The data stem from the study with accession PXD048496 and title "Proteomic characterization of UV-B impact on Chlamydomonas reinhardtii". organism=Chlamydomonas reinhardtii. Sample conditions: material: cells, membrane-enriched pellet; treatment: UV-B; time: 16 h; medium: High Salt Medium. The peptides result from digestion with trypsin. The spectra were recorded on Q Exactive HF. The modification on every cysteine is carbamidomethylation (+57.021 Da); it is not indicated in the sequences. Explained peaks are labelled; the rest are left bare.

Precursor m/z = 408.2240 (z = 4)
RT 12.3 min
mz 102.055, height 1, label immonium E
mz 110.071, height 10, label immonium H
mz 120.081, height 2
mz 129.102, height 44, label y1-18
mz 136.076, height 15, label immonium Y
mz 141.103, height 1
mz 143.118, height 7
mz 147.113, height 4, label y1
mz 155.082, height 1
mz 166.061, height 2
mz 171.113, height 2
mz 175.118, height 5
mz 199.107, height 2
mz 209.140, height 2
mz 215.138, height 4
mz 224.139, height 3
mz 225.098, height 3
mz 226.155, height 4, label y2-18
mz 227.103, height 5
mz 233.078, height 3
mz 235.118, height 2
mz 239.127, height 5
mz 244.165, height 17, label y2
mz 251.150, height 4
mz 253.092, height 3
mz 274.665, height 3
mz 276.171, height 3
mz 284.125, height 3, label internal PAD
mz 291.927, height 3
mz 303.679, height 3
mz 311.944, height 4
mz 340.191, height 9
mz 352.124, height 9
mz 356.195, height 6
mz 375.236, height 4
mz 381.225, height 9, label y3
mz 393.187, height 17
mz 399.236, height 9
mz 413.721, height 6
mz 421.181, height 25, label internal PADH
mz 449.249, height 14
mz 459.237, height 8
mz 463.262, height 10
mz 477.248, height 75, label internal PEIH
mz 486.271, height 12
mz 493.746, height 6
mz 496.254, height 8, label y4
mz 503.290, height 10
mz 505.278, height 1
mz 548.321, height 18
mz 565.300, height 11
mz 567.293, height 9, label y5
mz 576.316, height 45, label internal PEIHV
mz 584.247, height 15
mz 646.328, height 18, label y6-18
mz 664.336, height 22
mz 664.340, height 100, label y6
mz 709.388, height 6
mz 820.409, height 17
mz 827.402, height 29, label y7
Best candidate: VKPEIHVYPADHPK 99%
PTMs: none
Precursor mass error: -0.4 ppm
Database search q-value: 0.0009
Source protein: Uncharacterized protein (CHLRE_06g300800v5, A8INR7)
Protein's organism: Chlamydomonas reinhardtii
Observed mass: 1628.867 Da